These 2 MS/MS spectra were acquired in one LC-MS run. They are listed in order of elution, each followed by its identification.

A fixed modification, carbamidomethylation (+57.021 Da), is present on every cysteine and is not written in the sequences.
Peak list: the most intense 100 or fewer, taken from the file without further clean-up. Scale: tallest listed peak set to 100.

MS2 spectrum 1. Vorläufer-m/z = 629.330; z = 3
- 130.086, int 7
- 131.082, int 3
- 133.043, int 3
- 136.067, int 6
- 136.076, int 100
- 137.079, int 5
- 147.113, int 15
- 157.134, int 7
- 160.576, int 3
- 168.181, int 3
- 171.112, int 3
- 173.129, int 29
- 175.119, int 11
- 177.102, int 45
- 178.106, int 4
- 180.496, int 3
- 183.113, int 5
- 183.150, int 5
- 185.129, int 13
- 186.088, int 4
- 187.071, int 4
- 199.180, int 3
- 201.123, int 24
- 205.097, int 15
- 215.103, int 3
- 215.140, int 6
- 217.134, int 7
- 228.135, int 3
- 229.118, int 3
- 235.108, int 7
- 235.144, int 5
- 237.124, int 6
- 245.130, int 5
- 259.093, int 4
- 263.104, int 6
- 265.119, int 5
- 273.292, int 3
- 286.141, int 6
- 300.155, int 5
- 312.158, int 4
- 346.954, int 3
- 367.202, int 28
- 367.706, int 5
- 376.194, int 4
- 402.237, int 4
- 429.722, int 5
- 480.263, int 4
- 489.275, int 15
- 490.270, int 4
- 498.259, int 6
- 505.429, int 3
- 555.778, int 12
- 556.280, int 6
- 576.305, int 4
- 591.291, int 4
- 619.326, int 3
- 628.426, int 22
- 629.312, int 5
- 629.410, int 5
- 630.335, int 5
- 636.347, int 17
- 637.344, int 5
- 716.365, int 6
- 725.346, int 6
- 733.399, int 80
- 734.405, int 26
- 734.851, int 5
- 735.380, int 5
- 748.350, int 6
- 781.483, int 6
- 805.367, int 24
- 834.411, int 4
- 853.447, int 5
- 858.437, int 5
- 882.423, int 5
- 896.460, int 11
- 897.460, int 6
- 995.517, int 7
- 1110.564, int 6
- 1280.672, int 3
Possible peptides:
#1 LAQEGIYTLYPFINSR via the M+1 peak, probability 85%
#2 LAQ(deam)EGIYTLYPFINSR, probability 5%
A deamidated peptide is hard to tell from a heavier isotope of the unmodified one.
Assigned peaks for the first candidate:
mz,ion
175.119,y1
376.194,y3
489.275,y4
636.347,y5
733.399,y6
367.202,y6++
896.460,y7
185.129,b2
619.326,y5-NH3
716.365,y6-NH3
858.437,b8-H2O
157.134,a2
171.112,internal GI
187.071,internal EG
215.140,internal TL
217.134,internal PF-CO
228.135,internal IN
237.124,internal YT-CO
245.130,internal PF
265.119,internal YT
300.155,internal EGI
136.076,imm(Y)
137.079,imm(Y) isotope
367.706,y6++ isotope
734.405,y6 isotope
897.460,y7 isotope

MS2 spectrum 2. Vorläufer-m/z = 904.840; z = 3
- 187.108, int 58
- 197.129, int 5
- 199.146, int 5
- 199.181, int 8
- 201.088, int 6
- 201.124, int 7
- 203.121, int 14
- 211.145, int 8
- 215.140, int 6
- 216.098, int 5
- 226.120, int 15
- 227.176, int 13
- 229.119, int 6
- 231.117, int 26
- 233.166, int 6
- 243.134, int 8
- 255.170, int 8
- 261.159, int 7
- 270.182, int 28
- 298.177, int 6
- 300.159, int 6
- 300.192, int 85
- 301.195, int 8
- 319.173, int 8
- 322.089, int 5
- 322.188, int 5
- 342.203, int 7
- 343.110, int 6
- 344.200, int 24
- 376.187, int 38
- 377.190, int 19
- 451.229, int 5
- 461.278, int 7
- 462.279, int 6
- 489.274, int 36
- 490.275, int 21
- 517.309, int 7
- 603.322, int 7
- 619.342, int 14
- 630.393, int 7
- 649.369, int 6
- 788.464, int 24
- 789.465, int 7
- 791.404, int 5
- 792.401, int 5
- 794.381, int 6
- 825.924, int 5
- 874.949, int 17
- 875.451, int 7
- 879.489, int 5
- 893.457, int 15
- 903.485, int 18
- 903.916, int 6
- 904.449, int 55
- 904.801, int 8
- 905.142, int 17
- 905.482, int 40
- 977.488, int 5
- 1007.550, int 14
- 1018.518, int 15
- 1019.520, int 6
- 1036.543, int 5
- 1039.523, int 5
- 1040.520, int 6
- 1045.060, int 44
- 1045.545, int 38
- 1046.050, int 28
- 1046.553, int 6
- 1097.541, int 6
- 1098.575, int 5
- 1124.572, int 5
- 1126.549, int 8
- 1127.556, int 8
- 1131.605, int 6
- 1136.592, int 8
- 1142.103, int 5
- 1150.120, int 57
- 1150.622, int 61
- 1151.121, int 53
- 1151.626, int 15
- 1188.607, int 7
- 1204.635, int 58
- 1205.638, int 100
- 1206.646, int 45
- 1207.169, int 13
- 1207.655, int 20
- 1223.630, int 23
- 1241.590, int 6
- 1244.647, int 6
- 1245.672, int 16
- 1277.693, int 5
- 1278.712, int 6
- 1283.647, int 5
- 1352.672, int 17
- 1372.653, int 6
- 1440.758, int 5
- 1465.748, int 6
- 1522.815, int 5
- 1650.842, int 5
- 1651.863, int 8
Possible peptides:
#1 SVILPLPQNVKDYLLDDGTLVVSGR via the M+1 peak, probability 90%
Assigned peaks:
mz,ion
319.173,y3
517.309,y5
630.393,y6
788.464,y8
1018.518,y10
1131.605,y11
1045.060,y19++
1150.120,y21++
187.108,b2
300.192,b3
1036.543,y19-NH3++
342.203,internal LLD
649.369,internal PLPQNV
301.195,b3 isotope
789.465,y8 isotope
1019.520,y10 isotope
1150.622,y21++ isotope
1151.121,y21++ 2nd isotope
1151.626,y21++ 3rd isotope

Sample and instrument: The sample was taken from Homo sapiens. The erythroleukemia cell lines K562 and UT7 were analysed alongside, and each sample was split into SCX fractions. Proteins were digested with trypsin. Fragment ions were generated by HCD.